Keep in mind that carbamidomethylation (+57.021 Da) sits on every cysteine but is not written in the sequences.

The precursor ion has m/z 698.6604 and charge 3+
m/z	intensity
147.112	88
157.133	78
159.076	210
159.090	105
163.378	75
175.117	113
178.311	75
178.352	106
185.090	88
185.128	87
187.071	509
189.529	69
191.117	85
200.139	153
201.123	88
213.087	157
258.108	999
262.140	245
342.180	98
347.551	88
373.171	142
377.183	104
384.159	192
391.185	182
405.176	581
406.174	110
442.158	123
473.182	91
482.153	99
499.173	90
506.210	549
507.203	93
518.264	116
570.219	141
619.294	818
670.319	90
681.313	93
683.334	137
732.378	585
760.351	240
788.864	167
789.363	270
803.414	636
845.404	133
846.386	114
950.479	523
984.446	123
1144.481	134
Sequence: DAAFIGPNDDQFAILDEDK - 99%
Mass error: +0.2 ppm; Share of listed intensity explained: 75%; Bond coverage: 13 of 18; Measured neutral mass: 2092.959 Da; Peptide ends: one end was not made by the enzyme; Stretches of unproven order: D1-A2, P7-Q11
Ions assigned: 147.112 is y1, 262.140 is y2, 391.185 is y3, 506.210 is y4, 619.294 is y5, 732.378 is y6, 803.414 is y7, 950.479 is y8, 760.351 is y13²⁺, 788.864 is y14²⁺, 845.404 is y15²⁺, 187.071 is b2, 258.108 is b3, 405.176 is b4, 518.264 is b5, 1144.481 is b11, 373.171 is y3-H2O, 159.076 is a2, 377.183 is a4, 157.133 is internal AI-CO, 185.128 is internal AI, 442.158 is internal PNDD, 570.219 is internal PNDDQ, 789.363 is y14²⁺+i

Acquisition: Species of origin: Arabidopsis thaliana. The study determines the structure and flexibility of the plant TPLATE endocytic complex by integrative structural approaches including crosslinking mass spectrometry. Digestion of the proteins employed trypsin.